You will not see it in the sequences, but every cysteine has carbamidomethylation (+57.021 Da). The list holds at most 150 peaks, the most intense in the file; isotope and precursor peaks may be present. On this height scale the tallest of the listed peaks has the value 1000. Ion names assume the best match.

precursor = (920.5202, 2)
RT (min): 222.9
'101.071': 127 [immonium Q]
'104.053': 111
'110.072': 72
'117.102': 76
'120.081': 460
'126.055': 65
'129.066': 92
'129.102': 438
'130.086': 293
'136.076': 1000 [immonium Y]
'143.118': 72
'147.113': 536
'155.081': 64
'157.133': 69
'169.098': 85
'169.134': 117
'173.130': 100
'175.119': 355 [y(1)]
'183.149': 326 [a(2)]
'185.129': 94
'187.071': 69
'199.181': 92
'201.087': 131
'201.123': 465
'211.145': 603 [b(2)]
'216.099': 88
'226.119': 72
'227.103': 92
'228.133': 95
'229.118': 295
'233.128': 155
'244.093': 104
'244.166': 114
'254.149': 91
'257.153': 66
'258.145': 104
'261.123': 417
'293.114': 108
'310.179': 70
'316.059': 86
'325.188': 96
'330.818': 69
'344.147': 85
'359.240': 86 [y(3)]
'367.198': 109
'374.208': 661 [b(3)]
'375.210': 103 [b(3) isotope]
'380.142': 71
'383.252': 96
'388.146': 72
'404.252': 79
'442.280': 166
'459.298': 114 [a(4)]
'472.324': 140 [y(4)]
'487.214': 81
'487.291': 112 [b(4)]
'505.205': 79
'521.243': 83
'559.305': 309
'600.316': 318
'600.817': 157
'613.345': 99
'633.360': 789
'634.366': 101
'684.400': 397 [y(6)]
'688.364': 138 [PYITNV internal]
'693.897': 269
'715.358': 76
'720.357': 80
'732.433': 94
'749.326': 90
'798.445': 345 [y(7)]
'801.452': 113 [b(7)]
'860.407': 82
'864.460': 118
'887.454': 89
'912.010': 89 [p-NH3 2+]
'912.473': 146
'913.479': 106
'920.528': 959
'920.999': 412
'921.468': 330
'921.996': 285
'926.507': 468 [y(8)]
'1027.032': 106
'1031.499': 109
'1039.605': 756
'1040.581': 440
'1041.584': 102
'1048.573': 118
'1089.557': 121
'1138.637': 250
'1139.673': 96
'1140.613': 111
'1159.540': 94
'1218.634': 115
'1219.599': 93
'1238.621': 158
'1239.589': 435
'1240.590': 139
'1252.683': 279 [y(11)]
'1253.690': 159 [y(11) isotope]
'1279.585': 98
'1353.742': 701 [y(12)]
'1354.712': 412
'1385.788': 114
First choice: IPYITNVLQNPDLALR (99%)
PTMs: none; Formula: C84H138N22O24; Monoisotopic mass: 1839.0254 Da; From protein: Clathrin heavy chain 1 (CLTC, Q00610); Protein's organism: Homo sapiens; Measured neutral mass: 1839.026 Da; Order not fixed by the main ion series: I1-P2, N6-V7, P11-D12, A14-L15

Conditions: Sample species: Homo sapiens. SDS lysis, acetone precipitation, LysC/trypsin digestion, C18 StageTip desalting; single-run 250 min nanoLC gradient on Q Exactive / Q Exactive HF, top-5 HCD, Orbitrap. The method of fragmentation was HCD.